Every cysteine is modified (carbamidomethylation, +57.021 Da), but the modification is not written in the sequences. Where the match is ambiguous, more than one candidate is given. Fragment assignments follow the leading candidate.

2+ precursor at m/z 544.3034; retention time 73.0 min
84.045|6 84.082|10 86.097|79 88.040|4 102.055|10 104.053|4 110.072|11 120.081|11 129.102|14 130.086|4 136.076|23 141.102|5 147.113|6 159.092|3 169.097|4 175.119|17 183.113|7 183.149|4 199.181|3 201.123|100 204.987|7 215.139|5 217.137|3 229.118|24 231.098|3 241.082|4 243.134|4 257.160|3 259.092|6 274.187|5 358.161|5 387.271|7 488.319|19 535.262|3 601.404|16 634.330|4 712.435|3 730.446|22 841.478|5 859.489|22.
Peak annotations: {"175.12": "y1 +R", "274.19": "y2 +V", "387.27": "y3 +L", "488.32": "y4 +T", "601.40": "y5 +L", "730.45": "y6 +E", "859.49": "y7 +E", "229.12": "b2 +DL", "358.16": "b3 +E", "257.16": "y2-NH3", "712.44": "y6-H2O", "841.48": "y7-H2O", "88.04": "a1", "201.12": "a2", "215.14": "internal-LT", "231.10": "internal-EE-CO", "241.08": "internal-EE-H2O", "243.13": "internal-LE", "259.09": "internal-EE", "84.05": "immonium E-H2O", "86.10": "immonium L/I", "102.06": "immonium E"}
Proposed peptide: DLEELTLVR (confidence 0.99)
Precursor error: +0.1 ppm
Matched intensity: 75%
Cleavages seen: 7 of 8

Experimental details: Cleavage enzyme: trypsin. Instrument of acquisition: Q Exactive.